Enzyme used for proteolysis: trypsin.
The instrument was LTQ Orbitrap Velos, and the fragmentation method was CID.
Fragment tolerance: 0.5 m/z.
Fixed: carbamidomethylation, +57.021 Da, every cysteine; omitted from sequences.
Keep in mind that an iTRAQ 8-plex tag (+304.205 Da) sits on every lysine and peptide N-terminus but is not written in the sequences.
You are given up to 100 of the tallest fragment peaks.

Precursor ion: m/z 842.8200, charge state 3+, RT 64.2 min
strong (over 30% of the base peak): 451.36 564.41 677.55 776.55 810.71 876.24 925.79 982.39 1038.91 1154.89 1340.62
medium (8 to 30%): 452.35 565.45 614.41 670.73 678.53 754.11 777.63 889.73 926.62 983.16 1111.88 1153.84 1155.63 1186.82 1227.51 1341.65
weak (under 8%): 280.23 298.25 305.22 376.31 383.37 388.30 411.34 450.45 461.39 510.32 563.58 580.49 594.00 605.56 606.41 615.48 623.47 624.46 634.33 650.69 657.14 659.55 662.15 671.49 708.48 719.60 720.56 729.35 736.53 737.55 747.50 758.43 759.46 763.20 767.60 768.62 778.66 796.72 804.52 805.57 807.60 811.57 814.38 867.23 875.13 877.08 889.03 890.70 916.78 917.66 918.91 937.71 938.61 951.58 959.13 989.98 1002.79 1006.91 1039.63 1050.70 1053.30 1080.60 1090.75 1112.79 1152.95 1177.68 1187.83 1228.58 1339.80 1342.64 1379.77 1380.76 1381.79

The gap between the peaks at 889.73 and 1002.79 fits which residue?
The match is leucine or isoleucine (L/I): gap 113.06, residue mass 113.08.

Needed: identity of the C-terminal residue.
Lysine (K).

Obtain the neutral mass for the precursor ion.
The expression (m/z − 1.00728) × 3 evaluates to 2525.438 Da.

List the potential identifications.
#1 FGAQNEEM[+15.9949]LPSILVLLK (0.99)

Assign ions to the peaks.
y1 +K at 451.36 | y2 +L at 564.41 | y3 +L at 677.55 | y4 +V at 776.55 | y5 +L at 889.73 | y6 +I at 1002.79 | y8 +PS at 1186.82 | y8²⁺ at 594.00 | b3 +FGA at 580.49 | b4 +Q at 708.48 | b6 +NE at 951.58 | b7 +E at 1080.60 | b8 +M[+15.9949] at 1227.51 | b8²⁺ at 614.41 | b9 +L at 1340.62 | b9²⁺ at 670.73 | b13²⁺ at 876.24 | b14²⁺ +V at 925.79 | b15²⁺ +L at 982.39 | b16²⁺ +L at 1038.91 | b11-H2O²⁺ at 754.11 | b12-H2O²⁺ at 810.71 | y2+i at 565.45 | y3+i at 678.53 | y4+i at 777.63 | y5+i at 890.70 | y8+i at 1187.83 | b8+i at 1228.58 | b9+i at 1341.65

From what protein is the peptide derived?
Coatomer subunit gamma-1 (Copg1, Q4AEF8, Rattus norvegicus), residues 498 to 514.

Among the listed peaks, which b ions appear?
b3, b4, b6, b7, b8, b9, b13, b14, b15 and b16.

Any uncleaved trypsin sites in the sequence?
No.